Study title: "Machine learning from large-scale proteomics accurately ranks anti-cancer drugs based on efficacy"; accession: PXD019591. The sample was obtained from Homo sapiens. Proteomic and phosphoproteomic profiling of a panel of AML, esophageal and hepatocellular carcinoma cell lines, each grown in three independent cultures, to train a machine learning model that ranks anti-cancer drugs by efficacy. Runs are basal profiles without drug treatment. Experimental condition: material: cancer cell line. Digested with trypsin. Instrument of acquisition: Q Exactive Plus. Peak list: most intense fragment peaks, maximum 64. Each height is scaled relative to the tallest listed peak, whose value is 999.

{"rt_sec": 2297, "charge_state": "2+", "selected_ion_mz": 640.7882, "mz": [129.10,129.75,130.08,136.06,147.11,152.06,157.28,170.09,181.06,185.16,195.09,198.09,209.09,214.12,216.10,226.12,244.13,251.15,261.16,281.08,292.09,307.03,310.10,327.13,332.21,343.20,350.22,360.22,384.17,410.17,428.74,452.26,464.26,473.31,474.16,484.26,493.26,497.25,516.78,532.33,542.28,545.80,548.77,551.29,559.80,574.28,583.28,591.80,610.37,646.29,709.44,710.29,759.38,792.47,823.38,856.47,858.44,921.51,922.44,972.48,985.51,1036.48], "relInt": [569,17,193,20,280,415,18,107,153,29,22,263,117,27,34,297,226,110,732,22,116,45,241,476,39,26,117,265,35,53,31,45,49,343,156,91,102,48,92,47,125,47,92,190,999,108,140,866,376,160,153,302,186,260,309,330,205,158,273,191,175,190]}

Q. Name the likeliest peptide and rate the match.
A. {"S(+79.97)QEM(+15.99)VHLVNK": "99%"}

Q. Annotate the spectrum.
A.
129.10	y1-18
130.08	y1-17
147.11	y1
198.09	b2-98
214.12	internal VN
244.13	y2-17
251.15	internal HL
261.16	y2
327.13	b3-98
343.20	y3-17
350.22	internal VHL
360.22	y3
384.17	internal M(+15.99)VH
428.74	y7^2
464.26	internal HLVN
473.31	y4
474.16	b4-98
484.26	y8-18^2
493.26	y8^2
497.25	internal M(+15.99)VHL
548.77	y9-17^2
591.80	precursor-98^2
610.37	y5
709.44	y6
710.29	b6-98
792.47	y7-64
823.38	b7-98
856.47	y7
921.51	y8-64
922.44	b8-98
985.51	y8
1036.48	b9-98

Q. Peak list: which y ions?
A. y1, y2, y3, y4, y5, y6, y7 and y8.